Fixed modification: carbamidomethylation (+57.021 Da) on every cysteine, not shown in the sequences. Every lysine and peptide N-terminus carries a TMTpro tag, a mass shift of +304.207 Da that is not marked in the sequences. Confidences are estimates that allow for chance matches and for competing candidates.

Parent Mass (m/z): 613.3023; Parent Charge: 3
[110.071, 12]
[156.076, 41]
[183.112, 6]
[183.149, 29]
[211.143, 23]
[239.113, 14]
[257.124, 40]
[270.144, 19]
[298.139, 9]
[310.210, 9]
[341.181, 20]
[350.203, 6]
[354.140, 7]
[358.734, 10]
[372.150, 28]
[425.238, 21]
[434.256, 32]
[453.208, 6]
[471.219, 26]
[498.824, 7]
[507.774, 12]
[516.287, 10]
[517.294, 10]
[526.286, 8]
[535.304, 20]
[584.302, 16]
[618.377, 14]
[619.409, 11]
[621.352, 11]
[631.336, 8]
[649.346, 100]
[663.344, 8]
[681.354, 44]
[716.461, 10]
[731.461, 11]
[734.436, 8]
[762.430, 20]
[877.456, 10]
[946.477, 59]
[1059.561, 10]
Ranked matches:
1. ETNLDS[Phospho]LPLVDTH: 99%
PTMs: phosphorylation on S6
Elemental formula: C70[13C]7H126N17[15N]2O30P
Theoretical neutral mass: 1836.8831 Da
Error: +1.1 ppm
Share of listed intensity explained: 84%
Bond coverage: 11 of 12
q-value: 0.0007
Neutral mass: 1836.885 Da
Peptide ends: one end was not made by the enzyme
Order not fixed by the main ion series: S6-L7
Labelled peaks: imm. H at 110.071, y1 at 156.076, LP-CO internal at 183.149, LP internal at 211.143, y2-H2O at 239.113, y2 at 257.124, PLV internal at 310.210, y6²⁺ at 341.181, y3-H2O at 354.140, y3 at 372.150, PLVD internal at 425.238, b1 at 434.256, y4-H2O at 453.208, y4 at 471.219, b2-H2O at 517.294, PLVDT internal at 526.286, b2 at 535.304, y5 at 584.302, a3 at 621.352, b3-H2O at 631.336, b3 at 649.346, y6-H2O at 663.344, y6 at 681.354, a4 at 734.436, b4 at 762.430, b5 at 877.456, b6-H3PO4 at 946.477, b7-H3PO4 at 1059.561

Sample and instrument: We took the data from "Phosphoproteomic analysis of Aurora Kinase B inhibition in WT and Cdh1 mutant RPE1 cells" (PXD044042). organism=Homo sapiens. The sample: strain: RPE1; material: cells; tmt mix: wild type and Cdh1 mutant, barasertib and untreated. Proteolytic enzyme: trypsin. Instrument: Orbitrap Eclipse, HCD.